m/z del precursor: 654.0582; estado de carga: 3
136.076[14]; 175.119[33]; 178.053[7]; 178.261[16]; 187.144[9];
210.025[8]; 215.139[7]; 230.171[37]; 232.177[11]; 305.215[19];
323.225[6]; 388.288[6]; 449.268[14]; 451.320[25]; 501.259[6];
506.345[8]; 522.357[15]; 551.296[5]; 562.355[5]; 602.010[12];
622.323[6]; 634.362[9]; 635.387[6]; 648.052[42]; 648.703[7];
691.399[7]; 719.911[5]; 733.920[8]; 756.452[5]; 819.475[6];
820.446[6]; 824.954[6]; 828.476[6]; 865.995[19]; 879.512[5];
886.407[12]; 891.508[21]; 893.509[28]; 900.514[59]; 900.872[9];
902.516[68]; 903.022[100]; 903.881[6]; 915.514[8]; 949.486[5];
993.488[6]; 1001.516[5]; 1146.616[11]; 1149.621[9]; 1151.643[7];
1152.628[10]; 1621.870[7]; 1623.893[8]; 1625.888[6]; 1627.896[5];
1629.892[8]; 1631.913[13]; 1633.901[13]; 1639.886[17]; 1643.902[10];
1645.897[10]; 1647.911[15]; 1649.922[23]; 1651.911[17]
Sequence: K(+304.21)EEEEK(+304.21)QK(+304.21) (confidence 60%); or (+304.21)-KEEEEK(+304.21)QK(+304.21) (confidence 5%)
Positional isomers that this scan does not fully resolve.
Observed mass: 1959.153 Da
Ion assignments (best match): precursor-H2O 3+ at 648.052, y1 at 451.320, cleaved tag at 305.215, y3 2+ at 506.345, b3 at 691.399, y5 2+ at 635.387, b4 at 820.446, b5 at 949.486, b2 at 562.355

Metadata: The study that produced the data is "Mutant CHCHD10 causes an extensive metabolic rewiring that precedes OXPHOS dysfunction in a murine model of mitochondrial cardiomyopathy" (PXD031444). Taxon: Mus musculus. Sample conditions: material: heart. Proteolytic enzyme: trypsin. Precursors were fragmented using HCD; instrument: Orbitrap Fusion Lumos.